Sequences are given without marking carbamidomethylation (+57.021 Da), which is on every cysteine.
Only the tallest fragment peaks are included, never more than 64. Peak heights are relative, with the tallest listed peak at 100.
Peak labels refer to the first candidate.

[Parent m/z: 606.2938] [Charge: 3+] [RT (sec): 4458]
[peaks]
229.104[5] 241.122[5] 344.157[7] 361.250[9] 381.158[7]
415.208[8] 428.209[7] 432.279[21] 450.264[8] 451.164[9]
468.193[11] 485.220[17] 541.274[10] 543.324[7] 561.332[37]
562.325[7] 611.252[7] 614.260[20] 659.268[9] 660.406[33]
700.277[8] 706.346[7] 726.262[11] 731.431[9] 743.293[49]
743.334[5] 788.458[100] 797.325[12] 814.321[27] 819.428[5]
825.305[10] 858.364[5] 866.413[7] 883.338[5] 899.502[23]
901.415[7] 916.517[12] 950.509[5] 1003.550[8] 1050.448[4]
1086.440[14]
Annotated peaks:
788.458  y8
743.293  b7
561.332  y5
660.406  y6
814.321  b8
899.502  y9-NH3
432.279  y4
1086.440  b11
916.517  y9
726.262  b7-NH3
731.431  y7
361.250  y3
1003.550  y10
344.157  ASQG internal
543.324  y5-H2O
883.338  b9-H2O
Best candidate: NPSGEEEASQGAVEALTK
Confidence: probable, 90%
Formula: C74H121N21O32
Precursor mass error: +6.0 ppm
Explained intensity: 64%
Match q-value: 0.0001
Precursor neutral mass: 1815.860 Da
Order not shown by the fragments: N1-E7, L16-K18

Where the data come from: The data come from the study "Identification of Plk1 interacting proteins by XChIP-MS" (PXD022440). Species: Xenopus laevis. Formaldehyde cross-linked nuclei, sonication, immunoprecipitation with anti-Plk1 or pre-immune serum on protein A Sepharose, short SDS-PAGE, in-gel trypsin digestion; nanoRSLC C18 75 cm, 180 min gradient, TripleTOF 4600, DDA top 20 CID. Sample details: material: chromatin immunoprecipitate from sperm nuclei replicated in egg extract; extract: formaldehyde cross-linked chromatin immunoprecipitation, in-gel tryptic digest. Protease for the digest: trypsin. Measurements were performed with TripleTOF 4600 as the instrument.